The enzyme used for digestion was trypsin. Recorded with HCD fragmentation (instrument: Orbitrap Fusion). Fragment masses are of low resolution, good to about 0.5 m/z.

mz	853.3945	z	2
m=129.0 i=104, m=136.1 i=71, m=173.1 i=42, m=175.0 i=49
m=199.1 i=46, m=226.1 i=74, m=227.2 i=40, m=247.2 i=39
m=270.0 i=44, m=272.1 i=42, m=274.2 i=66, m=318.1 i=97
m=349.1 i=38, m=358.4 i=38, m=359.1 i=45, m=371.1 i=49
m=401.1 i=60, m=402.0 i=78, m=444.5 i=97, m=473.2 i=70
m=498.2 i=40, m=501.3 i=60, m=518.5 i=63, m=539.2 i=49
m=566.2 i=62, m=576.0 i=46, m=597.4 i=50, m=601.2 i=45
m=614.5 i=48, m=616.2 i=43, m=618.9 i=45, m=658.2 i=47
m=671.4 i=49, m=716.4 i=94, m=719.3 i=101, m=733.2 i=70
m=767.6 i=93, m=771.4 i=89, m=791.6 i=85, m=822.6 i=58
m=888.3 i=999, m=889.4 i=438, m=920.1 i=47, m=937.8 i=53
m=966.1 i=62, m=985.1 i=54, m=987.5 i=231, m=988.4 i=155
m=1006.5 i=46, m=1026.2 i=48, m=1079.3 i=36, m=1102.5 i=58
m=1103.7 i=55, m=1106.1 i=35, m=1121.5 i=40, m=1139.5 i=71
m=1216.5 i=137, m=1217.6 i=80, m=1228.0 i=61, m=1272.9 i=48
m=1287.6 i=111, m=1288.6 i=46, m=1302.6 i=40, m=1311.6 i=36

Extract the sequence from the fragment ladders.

From precursor m/z 853.3945 and charge 2+, the neutral mass comes to 1704.774 Da.

Here is the y series, read from the C-terminus and starting from water plus a proton (19.018):
y1 175.0: +156.0 = R
y2 274.2: +99.2 = V
y4 566.2: +292.0 = a gap that fits E + Y (order open)
y6 791.6: +225.4 = a gap that fits K/Q + P (order open)
y7 888.3: +96.7 = P
y8 987.5: +99.2 = V
y9 1102.5: +115.0 = D
y10 1216.5: +114.0 = N
y11 1287.6: +71.1 = A
Taking the last y ion from MH+ leaves 418.2 = a gap of unknown composition

Series: b; read from: N-terminus; start: a proton (1.007):
b2 247.2: +246.2 = a gap that fits D + M, or F + V, or M(+15.99) + V (order open)
b3 318.1: +70.9 = A
b? 719.3: +401.2 = a gap of unknown composition

Between the cleavages of b 318.1 and y 1287.6, by the precursor mass: 101.1 = T

These steps get as far as <246.2>ATANDVP<225.4><292.0>VR, leaving the gaps open.

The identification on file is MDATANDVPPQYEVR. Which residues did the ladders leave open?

MD weighs 246.067, for the gap of 246.2.
PQ weighs 225.111, for the gap of 225.4.
YE weighs 292.106, for the gap of 292.0.
Peptide mass: 1704.778 Da (calculated).

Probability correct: 0.99
Ions assigned: immonium Y = 136.1, y1+ = 175.0, b2+ = 247.2, y2+ = 274.2, b3+ = 318.1, b4-H2O+ = 401.1, y7++ = 444.5, y4+ = 566.2, b7+ = 719.3, y6+ = 791.6, y7+ = 888.3, y7+ iso1 = 889.4, y8+ = 987.5, y8+ iso1 = 988.4, y9+ = 1102.5, y10+ = 1216.5, y10+ iso1 = 1217.6, y11+ = 1287.6, y11+ iso1 = 1288.6